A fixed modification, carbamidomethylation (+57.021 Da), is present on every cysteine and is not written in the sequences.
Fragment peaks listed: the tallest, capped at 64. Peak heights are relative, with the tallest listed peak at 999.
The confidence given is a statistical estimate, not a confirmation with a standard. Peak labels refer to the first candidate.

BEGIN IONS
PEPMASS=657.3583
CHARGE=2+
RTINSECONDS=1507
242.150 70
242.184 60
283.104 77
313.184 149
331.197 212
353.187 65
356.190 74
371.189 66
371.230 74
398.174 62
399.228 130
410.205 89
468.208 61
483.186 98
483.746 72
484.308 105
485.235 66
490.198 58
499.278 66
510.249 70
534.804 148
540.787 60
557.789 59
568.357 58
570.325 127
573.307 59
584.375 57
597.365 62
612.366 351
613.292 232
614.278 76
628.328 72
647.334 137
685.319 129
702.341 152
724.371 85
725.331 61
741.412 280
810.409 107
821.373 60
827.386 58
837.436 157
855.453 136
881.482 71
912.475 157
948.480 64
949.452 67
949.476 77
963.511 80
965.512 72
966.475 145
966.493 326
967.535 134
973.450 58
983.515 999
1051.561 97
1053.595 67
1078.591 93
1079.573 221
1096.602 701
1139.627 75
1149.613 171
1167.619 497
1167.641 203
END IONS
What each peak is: 983.515 (b9), 1096.602 (b10), 612.366 (b5), 966.493 (b9-NH3), 741.412 (b6), 1079.573 (b10-NH3), 331.197 (y3), 1167.641 (b11), 1149.613 (b11-H2O), 837.436 (b7-H2O), 912.475 (b8), 702.341 (y7), 313.184 (y3-H2O), 855.453 (b7), 685.319 (y7-NH3), 484.308 (b4), 1078.591 (b10-H2O), 356.190 (NGAL internal), 371.230 (b3), 483.746 (b9-NH3(2+)), 965.512 (b9-H2O), 242.150 (LQ internal), 371.189 (ELQ internal), 485.235 (LQEN internal), 242.184 (b2), 573.307 (y6), 584.375 (a5)
Matches:
* LKELQENGALAQ | firm
Modified residues: none | Calculated monoisotopic mass: 1312.6987 Da | Mass error: +2.6 ppm | Explained intensity: 59% | Bond coverage: 10 of 11 | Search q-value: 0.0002 | From protein: SapC surface layer protein (CCNA_00215, A0A0H3C4Q7) | Location: 222-233 | Neutral mass: 1312.702 Da | Cleavage: one end was not made by the enzyme | Order taken from the database: L1-K2

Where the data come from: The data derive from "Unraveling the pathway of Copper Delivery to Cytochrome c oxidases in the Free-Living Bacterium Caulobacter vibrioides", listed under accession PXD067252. Species: Caulobacter vibrioides NA1000. The sample: strain: NA1000; material: whole cells. The peptides come from proteins digested with trypsin. MS/MS acquired on timsTOF Pro.